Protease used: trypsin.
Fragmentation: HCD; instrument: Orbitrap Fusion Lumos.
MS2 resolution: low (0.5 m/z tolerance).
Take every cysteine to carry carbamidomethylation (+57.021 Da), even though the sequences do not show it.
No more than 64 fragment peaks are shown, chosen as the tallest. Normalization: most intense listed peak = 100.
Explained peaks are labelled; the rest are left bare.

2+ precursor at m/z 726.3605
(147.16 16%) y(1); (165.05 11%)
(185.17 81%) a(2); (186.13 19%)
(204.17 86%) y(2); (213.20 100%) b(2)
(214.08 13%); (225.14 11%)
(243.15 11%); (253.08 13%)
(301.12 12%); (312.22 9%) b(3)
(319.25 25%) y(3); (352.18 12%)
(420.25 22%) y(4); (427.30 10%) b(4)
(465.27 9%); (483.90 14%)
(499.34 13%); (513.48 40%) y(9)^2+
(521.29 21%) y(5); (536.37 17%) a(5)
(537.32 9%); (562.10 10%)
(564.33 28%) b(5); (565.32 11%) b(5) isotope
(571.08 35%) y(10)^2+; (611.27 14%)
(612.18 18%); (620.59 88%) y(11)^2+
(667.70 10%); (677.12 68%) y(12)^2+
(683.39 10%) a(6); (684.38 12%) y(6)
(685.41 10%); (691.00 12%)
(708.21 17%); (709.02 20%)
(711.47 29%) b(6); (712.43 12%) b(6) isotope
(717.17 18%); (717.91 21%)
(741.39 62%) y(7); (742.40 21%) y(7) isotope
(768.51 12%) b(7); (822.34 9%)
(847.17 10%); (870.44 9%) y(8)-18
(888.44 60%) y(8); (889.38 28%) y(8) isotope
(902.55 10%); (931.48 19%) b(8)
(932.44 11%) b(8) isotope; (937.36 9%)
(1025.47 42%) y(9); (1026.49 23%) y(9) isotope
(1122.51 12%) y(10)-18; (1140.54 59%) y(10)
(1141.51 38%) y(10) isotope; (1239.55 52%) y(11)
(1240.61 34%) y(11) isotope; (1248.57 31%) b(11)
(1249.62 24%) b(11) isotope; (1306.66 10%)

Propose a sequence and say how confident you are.
VLVDHFGYTTDGK, 99%

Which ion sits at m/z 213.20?
The m/z 213.20 peak is b(2), meaning the first 2 residues (VL), charge 1+.